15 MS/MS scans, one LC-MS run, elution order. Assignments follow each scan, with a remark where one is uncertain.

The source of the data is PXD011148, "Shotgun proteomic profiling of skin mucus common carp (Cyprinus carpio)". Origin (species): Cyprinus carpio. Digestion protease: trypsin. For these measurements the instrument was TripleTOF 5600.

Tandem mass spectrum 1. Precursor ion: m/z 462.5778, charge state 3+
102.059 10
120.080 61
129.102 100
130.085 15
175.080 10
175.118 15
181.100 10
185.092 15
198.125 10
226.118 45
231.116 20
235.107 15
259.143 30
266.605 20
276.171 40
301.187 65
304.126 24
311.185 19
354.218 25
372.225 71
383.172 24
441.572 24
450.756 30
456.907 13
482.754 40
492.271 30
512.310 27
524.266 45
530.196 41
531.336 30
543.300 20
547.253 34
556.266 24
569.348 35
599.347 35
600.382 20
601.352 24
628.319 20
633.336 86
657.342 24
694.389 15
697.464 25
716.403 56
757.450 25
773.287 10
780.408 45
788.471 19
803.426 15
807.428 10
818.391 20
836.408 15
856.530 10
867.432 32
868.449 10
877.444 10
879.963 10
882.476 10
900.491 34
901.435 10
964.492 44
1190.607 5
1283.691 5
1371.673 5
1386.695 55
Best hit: unassigned

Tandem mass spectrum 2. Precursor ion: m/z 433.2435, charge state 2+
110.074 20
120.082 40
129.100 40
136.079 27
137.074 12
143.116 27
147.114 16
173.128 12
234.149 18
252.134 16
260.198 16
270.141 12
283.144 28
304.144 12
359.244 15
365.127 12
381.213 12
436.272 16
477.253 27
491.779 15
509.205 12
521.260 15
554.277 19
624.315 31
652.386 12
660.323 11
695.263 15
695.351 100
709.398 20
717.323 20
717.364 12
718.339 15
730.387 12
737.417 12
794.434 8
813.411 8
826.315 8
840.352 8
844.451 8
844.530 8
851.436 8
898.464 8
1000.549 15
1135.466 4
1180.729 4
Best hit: none found

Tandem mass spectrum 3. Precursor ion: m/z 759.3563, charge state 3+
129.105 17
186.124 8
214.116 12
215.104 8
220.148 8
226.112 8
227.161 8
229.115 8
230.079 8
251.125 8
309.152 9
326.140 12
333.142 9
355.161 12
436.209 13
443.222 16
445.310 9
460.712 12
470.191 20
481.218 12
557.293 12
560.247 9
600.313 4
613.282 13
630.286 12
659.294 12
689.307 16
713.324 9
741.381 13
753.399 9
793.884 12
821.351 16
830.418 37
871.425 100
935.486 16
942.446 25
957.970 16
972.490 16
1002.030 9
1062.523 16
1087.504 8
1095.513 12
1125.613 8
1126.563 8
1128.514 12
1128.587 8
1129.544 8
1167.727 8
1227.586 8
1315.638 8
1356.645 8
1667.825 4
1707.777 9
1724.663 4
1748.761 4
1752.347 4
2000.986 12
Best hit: SQM(ox)TGSVNVEVDAAPQEDLNR
Estimated confidence: highly likely, 90%
Mods: oxidation on M3
Precursor error: +3.7 ppm
Cleavages seen: 6 of 20
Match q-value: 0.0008
Order not fixed by the main ion series: S1-N8, D12-A13, P15-R21
Peak annotations:
m/z 871.425: y(7)
m/z 436.209: y(7)++
m/z 942.446: y(8)
m/z 1128.514: y(10)
m/z 1227.586: y(11)
m/z 1356.645: y(12)
m/z 821.351: b(8)

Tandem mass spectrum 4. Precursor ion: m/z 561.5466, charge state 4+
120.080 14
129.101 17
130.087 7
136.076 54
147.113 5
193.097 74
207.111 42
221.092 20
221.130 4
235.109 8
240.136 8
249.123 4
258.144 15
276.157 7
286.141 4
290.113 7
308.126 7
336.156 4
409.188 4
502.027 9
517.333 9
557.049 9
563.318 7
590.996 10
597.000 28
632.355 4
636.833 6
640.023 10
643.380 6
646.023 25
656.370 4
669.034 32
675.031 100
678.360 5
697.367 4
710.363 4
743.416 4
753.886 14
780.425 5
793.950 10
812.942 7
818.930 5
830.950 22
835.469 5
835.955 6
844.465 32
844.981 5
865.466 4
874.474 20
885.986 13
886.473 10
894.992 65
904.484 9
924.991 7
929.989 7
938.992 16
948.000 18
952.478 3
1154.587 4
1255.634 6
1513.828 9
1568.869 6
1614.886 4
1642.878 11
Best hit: none found

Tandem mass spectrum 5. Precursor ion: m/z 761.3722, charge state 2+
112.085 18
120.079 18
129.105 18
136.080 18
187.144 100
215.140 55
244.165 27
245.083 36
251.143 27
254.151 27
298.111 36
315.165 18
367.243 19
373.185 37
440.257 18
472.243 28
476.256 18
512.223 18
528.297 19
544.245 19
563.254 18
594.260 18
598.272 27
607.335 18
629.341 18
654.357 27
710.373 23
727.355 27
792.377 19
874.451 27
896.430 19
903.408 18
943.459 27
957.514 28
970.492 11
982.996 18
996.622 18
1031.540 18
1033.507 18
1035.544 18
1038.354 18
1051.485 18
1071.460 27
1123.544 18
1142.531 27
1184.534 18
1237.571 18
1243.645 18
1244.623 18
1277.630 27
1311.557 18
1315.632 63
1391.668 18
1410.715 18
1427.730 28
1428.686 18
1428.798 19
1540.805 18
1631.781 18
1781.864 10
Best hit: none found

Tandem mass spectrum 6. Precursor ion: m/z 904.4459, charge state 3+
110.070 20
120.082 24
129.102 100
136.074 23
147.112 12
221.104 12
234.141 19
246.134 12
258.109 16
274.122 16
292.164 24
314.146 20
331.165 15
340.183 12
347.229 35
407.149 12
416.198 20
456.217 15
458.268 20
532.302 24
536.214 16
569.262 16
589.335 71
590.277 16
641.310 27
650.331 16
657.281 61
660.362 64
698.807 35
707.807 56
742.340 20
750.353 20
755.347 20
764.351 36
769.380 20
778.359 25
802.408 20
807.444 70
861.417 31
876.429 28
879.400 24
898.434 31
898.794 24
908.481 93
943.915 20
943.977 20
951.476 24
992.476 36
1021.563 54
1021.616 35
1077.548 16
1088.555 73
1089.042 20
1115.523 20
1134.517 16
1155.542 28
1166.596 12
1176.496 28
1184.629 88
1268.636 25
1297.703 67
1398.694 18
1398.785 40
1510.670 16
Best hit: no peptide assigned

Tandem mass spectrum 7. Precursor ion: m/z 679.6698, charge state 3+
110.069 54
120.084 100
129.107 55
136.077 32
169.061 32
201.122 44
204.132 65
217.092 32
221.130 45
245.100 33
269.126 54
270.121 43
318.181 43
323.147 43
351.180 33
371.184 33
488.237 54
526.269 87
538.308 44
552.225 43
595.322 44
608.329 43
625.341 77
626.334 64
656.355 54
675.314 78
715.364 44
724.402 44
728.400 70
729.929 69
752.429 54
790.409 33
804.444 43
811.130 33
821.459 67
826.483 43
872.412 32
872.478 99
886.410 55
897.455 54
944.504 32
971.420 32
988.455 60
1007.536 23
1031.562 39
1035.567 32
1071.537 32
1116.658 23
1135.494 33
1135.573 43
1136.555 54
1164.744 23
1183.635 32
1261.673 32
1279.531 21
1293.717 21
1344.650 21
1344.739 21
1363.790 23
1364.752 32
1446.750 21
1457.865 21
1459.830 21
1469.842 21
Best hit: none found

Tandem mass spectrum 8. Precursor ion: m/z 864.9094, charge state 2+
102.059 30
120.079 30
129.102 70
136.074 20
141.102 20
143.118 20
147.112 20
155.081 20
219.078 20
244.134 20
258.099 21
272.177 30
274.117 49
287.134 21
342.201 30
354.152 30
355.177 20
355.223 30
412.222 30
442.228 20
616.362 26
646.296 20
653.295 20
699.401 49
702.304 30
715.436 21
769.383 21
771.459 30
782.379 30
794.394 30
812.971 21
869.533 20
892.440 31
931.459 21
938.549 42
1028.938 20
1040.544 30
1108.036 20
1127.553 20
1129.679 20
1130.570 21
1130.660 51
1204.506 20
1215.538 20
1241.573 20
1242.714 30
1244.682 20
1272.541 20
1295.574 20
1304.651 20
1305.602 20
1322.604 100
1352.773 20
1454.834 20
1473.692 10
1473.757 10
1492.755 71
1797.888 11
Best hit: not identified

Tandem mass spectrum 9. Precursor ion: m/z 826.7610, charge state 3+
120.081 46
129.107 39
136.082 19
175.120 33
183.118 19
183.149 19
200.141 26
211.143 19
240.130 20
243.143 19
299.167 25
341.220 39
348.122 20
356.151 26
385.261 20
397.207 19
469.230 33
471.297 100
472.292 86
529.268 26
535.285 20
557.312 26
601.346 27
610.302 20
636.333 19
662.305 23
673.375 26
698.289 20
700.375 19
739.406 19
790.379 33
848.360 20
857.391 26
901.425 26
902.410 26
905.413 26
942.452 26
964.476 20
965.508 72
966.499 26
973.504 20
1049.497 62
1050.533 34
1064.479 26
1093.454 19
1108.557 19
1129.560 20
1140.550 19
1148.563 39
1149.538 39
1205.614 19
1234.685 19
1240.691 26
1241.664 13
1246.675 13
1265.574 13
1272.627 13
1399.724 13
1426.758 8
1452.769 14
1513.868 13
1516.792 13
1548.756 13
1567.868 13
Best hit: no peptide assigned

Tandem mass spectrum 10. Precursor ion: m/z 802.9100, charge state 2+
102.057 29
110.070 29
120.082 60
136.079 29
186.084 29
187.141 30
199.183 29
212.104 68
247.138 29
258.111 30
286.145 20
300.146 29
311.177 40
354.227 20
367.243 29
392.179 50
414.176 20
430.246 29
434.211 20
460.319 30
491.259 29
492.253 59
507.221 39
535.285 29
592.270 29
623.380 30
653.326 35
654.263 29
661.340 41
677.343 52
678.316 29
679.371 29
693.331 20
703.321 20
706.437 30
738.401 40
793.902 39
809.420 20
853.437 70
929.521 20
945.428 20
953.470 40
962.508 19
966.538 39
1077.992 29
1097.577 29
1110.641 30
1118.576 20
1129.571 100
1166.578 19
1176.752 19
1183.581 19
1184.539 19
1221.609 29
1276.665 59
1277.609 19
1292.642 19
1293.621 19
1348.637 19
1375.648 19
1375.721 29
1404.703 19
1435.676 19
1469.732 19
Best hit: QTVFYLDDYLTVK
Estimated confidence: highly likely, 95%
Mods: none
Precursor error: -4.9 ppm
Cleavages seen: 8 of 12
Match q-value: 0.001
Order not fixed by the main ion series: Q1-T2, L10-K13
Peak annotations:
m/z 460.319: y(4)
m/z 623.380: y(5)
m/z 738.401: y(6)
m/z 853.437: y(7)
m/z 966.538: y(8)
m/z 1129.571: y(9)
m/z 1276.665: y(10)
m/z 1375.721: y(11)
m/z 679.371: y(11)-H2O++
m/z 212.104: b(2)-H2O
m/z 311.177: b(3)-H2O
m/z 793.902: precursor-H2O++
m/z 120.082: imm. F
m/z 136.079: imm. Y

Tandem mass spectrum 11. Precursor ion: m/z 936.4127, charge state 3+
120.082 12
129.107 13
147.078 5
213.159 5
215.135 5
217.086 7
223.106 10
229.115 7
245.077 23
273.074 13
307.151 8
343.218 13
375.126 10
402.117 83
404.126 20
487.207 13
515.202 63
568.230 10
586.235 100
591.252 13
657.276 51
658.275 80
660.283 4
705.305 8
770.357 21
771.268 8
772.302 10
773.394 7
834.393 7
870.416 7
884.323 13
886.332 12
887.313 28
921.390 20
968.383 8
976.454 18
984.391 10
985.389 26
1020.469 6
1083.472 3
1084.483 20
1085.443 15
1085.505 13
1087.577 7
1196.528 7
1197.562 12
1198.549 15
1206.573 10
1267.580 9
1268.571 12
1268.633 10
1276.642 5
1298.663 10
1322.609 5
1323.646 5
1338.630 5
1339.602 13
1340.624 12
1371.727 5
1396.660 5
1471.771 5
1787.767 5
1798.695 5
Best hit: unidentified

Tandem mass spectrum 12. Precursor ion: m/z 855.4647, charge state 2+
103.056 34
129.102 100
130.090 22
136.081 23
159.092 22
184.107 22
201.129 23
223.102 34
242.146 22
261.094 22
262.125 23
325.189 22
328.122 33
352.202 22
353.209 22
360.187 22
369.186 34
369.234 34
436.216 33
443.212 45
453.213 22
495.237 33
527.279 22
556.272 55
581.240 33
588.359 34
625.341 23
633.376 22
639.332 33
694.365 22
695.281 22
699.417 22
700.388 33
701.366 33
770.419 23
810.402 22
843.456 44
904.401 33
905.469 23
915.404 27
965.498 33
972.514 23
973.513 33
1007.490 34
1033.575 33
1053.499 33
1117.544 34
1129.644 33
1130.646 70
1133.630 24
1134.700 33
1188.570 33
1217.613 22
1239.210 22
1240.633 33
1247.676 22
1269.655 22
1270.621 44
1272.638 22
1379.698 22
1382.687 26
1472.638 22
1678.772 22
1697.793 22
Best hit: unidentified

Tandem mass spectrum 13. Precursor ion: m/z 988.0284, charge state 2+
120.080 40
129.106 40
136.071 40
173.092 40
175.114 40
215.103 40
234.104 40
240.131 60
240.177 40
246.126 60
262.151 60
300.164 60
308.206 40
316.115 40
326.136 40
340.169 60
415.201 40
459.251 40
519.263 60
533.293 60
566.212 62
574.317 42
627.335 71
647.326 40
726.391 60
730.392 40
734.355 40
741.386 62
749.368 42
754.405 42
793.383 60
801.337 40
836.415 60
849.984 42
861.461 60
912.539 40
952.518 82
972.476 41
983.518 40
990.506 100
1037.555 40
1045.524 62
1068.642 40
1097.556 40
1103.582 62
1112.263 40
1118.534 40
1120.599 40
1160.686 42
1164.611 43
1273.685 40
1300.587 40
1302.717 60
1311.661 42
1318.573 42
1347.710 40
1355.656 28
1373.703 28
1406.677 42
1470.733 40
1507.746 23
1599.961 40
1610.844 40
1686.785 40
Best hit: not identified

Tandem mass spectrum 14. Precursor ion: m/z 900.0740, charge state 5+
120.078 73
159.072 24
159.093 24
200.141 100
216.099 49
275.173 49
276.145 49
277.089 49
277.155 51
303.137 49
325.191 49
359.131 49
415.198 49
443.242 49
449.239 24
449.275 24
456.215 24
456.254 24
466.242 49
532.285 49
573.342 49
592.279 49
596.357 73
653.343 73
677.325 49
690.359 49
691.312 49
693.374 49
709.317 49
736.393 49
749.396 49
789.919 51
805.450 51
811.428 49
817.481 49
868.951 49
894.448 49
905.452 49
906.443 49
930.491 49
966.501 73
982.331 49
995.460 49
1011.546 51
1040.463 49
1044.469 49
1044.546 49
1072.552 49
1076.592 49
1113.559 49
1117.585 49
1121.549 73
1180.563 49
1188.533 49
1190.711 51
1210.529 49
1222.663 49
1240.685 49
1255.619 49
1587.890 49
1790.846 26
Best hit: unidentified

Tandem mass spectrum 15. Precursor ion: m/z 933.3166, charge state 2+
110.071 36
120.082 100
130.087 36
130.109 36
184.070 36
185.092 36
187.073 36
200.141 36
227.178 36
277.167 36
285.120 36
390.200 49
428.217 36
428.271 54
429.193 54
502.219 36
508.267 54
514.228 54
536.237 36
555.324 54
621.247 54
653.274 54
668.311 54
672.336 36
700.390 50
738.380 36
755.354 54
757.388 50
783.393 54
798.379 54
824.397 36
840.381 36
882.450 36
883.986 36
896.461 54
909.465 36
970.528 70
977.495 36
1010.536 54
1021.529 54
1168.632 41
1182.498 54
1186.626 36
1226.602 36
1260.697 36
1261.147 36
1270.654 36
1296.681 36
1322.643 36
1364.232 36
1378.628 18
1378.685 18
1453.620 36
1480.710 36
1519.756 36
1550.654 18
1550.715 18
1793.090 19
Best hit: unassigned